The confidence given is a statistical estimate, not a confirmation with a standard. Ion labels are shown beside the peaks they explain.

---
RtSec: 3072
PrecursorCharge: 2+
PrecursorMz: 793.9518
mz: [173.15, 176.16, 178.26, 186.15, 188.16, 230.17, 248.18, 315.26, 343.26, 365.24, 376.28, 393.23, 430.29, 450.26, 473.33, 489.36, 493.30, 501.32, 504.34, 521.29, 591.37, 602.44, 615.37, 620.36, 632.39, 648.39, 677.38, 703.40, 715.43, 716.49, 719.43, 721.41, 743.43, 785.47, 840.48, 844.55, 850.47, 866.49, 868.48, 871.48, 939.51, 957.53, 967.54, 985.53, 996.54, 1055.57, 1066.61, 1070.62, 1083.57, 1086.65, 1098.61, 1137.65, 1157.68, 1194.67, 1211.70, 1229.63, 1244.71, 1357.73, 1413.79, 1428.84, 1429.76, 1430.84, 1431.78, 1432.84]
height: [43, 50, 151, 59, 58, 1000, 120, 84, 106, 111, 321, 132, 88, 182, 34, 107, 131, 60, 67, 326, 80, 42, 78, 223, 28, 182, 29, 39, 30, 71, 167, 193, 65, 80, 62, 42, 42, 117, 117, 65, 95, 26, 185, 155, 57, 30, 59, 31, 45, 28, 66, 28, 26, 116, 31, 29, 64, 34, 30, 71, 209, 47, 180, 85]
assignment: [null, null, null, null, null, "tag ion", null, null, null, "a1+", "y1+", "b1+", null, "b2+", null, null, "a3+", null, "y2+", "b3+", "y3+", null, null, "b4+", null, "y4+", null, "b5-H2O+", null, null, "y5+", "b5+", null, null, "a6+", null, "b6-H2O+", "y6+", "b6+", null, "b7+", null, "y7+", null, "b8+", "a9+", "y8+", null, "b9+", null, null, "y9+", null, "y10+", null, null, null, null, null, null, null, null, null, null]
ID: [+229.1629]-YGAVTFAGSQK[+229.1629]
Confidence: 99%
Bonds covered: 10 of 10
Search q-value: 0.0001
Observed mass: 1585.889 Da
Residues the ladder does not order: none

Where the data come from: This sample is of Cricetulus griseus origin. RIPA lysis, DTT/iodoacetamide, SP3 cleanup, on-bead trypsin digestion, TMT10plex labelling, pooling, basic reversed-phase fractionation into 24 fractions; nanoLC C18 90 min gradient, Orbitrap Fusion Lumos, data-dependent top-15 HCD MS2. Experimental condition: tmt channels: CHO-K1-IgG cells, CHL-YN-IgG cells, lung tissue (triplicates); fraction: 24. Cleaved with trypsin. How were the spectra acquired? On Orbitrap Fusion Lumos, using HCD.